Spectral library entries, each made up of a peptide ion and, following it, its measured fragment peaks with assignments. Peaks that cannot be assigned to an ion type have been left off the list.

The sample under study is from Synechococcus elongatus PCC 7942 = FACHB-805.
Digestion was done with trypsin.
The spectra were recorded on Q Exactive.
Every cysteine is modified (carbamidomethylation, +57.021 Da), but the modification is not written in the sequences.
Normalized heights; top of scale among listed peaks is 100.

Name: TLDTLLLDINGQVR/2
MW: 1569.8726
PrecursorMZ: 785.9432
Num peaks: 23
101.071 31 imm. Q
175.119 41 y1
187.144 100 a2
197.129 24 b2-H2O
200.139 26 int(IN-CO)
201.123 24 int(LD-CO)
215.139 58 b2
217.082 30 int(DT)
228.134 21 int(IN)
229.118 32 int(LD)
312.155 35 b3-H2O
330.165 43 b3
342.202 37 int(LLD)
413.202 32 b4-H2O
431.212 21 b4
526.290 19 b5-H2O
573.309 19 y5
686.393 59 y6
801.421 73 y7
914.505 91 y8
1027.591 59 y9
1140.677 17 y10
1356.743 22 y12
Posterior probability: 0.99

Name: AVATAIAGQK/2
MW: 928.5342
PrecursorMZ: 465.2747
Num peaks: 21
101.071 7 imm. Q
129.102 14 y1-H2O
143.118 100 a2
145.097 6 int(AT-CO)
147.113 7 y1
155.081 13 int(AT-H2O)
157.133 6 int(AI-CO)
171.113 43 b2
173.092 21 int(AT)
185.128 5 int(AI)
242.149 7 b3
258.144 6 y2-NH3
275.171 5 y2
315.166 7 y3-NH3
332.193 17 y3
403.230 24 y4
516.314 13 y5
587.350 12 y6
688.396 8 y7
741.420 7 y8-H2O
759.435 23 y8
Posterior probability: 0.99

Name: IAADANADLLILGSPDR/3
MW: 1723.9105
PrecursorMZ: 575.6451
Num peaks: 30
143.118 7 int(LG-CO)
157.133 14 a2
171.113 9 int(LG)
175.119 48 y1
185.128 14 b2
186.087 8 int(AN)
199.180 13 int(LL-CO)
201.123 9 int(DL-CO)
213.086 8 int(PD)
227.175 8 int(LL)
229.118 14 int(DL)
258.108 7 int(AAD)
273.119 6 y2-NH3
300.155 6 int(ADL)
329.145 7 int(AADA)
370.172 29 y3-NH3
371.192 6 b4
372.152 6 int(ADAN)
387.198 12 y3
474.230 16 y4
513.241 8 y5-H2O
531.252 100 y5
556.271 6 b6
627.309 6 b7
644.335 63 y6
725.311 7 b8-NH3
742.335 23 b8
757.419 32 y7
855.420 13 b9
870.501 6 y8
Posterior probability: 0.99

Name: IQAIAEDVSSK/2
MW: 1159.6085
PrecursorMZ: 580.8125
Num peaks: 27
101.071 10 imm. Q
129.102 17 y1-H2O
130.086 8 y1-NH3
147.113 15 y1
157.133 25 int(AI-CO)
172.108 10 int(QA-CO)
185.128 26 int(AI)
187.108 7 int(VS)
200.103 13 int(QA)
201.087 18 int(AE)
225.123 37 b2-NH3
234.145 22 y2
242.150 100 b2
256.165 7 int(AIA)
296.160 13 b3-NH3
313.187 51 b3
316.114 34 int(AED)
321.177 57 y3
415.182 8 int(AEDV)
420.245 33 y4
515.264 18 y10-H2O 2+
535.272 25 y5
664.314 20 y6
735.351 53 y7
848.435 28 y8
919.472 64 y9
1030.506 10 y10-NH3
Posterior probability: 0.99

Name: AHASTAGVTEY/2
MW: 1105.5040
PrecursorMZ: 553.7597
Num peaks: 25
102.055 57 imm. E
110.072 46 imm. H
136.076 100 imm. Y
173.128 8 int(VT-CO)
181.108 13 a2
182.081 89 y1
183.113 9 int(VT-H2O)
201.123 10 int(VT)
203.103 50 int(TE-CO)
209.103 92 b2
213.087 16 int(TE-H2O)
231.097 56 int(TE)
280.140 56 b3
293.113 71 y2-H2O
367.172 11 b4
450.209 19 b5-H2O
468.220 16 b5
521.247 19 b6-H2O
539.257 24 b6
568.284 9 a7
578.267 15 b7-H2O
596.278 68 b7
667.351 17 a8
695.345 22 b8
778.383 17 b9-H2O
Posterior probability: 0.99

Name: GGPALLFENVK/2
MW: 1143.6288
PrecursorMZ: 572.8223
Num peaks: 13
120.081 100 imm. F
129.102 29 y1-H2O
130.086 20 y1-NH3
147.113 22 y1
212.103 82 b3
229.154 22 y2-NH3
255.145 34 a4
283.140 40 b4
360.224 25 y3
391.161 31 int(FEN)
636.334 38 y5
749.418 40 y6
862.502 24 y7
Posterior probability: 0.99